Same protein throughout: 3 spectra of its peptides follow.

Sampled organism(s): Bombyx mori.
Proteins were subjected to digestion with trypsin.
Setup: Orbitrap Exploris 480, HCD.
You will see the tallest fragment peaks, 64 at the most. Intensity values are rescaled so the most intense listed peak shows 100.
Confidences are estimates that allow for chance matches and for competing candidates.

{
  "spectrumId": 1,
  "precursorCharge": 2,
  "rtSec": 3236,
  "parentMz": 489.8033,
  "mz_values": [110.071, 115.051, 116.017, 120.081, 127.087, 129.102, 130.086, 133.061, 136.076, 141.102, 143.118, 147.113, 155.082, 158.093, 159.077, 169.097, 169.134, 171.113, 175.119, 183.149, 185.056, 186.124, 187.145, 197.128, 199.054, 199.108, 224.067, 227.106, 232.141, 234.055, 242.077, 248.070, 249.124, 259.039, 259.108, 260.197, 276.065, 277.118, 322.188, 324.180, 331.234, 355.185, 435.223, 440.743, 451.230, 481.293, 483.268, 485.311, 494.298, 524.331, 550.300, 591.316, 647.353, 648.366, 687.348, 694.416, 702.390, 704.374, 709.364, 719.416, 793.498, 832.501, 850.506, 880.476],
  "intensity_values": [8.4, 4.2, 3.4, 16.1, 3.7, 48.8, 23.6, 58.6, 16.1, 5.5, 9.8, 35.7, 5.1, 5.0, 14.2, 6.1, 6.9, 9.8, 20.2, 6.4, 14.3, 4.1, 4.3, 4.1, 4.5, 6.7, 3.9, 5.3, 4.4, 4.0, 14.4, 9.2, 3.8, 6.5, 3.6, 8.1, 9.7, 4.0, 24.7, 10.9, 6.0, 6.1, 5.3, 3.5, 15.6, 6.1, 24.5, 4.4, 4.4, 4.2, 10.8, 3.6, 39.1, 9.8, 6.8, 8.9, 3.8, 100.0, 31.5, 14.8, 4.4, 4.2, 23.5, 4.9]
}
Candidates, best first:
#1 KGVSLYAIK, 0.99
Assigned peaks: 129.102 y1-18, 130.086 y1-17, 136.076 immonium Y, 147.113 y1, 169.097 b2-17, 186.124 b2, 260.197 y2, 331.234 y3, 435.223 int SLYA, 481.293 precursor-17^2, 485.311 b5, 494.298 y4, 648.366 b6, 694.416 y6, 702.390 b7-17, 719.416 b7, 832.501 b8, 850.506 y8

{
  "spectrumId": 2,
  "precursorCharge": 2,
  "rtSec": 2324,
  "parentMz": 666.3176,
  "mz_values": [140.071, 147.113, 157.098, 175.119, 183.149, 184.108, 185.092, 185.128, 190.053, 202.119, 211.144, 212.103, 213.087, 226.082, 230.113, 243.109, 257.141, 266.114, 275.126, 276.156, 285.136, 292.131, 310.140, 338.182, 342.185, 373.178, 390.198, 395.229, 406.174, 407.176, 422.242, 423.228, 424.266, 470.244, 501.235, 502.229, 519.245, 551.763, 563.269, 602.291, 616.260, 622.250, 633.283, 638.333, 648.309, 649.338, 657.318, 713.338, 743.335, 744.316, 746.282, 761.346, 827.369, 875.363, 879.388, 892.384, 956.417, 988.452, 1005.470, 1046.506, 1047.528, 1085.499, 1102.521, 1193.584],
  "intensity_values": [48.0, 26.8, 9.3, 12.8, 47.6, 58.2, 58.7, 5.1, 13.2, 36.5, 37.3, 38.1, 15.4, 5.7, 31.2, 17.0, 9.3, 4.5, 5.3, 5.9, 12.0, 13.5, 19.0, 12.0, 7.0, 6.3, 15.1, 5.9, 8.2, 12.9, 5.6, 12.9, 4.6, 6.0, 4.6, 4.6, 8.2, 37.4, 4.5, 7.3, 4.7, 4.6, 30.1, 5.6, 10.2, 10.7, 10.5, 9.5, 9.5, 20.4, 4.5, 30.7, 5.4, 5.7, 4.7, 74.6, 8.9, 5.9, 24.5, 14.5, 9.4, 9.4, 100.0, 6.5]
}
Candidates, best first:
#1 QTPLMQNENEK, 0.99
Assigned peaks: 147.113 y1, 183.149 int PL-28, 202.119 a2, 211.144 int PL, 212.103 b2-18, 213.087 b2-17, 230.113 b2, 243.109 int QN, 276.156 y2, 310.140 b3-17, 342.185 int PLM, 373.178 y3-17, 390.198 y3, 422.242 b4-18, 423.228 b4-17, 470.244 int PLMQ, 501.235 y4-18, 519.245 y4, 551.763 y9^2, 602.291 y10^2, 616.260 y5-17, 633.283 y5, 657.318 precursor-18^2, 743.335 y6-18, 744.316 y6-17, 761.346 y6, 875.363 y7-17, 892.384 y7, 988.452 y8-17, 1005.470 y8, 1085.499 y9-17, 1102.521 y9

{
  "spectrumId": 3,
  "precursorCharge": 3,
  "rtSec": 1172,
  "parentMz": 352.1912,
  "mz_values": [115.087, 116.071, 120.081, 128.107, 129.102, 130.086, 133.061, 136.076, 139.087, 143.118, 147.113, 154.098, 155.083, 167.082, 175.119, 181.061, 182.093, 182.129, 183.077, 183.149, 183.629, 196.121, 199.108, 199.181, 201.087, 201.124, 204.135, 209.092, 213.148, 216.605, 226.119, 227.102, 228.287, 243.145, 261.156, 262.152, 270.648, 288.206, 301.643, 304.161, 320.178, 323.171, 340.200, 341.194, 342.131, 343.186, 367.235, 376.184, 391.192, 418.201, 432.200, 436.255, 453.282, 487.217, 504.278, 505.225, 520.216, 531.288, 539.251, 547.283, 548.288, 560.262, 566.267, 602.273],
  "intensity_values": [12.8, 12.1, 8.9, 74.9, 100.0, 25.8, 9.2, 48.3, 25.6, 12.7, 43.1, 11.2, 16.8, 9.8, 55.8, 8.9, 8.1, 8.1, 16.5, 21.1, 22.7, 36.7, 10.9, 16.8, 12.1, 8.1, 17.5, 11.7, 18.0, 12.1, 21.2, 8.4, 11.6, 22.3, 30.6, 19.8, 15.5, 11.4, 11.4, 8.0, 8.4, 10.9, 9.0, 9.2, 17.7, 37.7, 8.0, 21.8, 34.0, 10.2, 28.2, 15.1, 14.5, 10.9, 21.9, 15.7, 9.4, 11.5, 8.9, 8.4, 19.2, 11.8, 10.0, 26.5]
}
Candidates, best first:
#1 NKPIPEDNK, 0.90
Assigned peaks: 129.102 y1-18, 130.086 y1-17, 147.113 y1, 226.119 b2-17, 243.145 b2, 261.156 y2, 301.643 y5^2, 323.171 b3-17, 340.200 b3, 342.131 int PED, 376.184 y3, 436.255 b4-17, 453.282 b4, 487.217 y4-18, 505.225 y4, 602.273 y5

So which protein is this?
Histone H1 (692942, Q2F5R0).

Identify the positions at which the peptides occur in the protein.
KGVSLYAIK (53-61), QTPLMQNENEK (115-125), NKPIPEDNK (143-151).

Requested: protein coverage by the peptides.
covered=29; length=240 residues; coverage=12%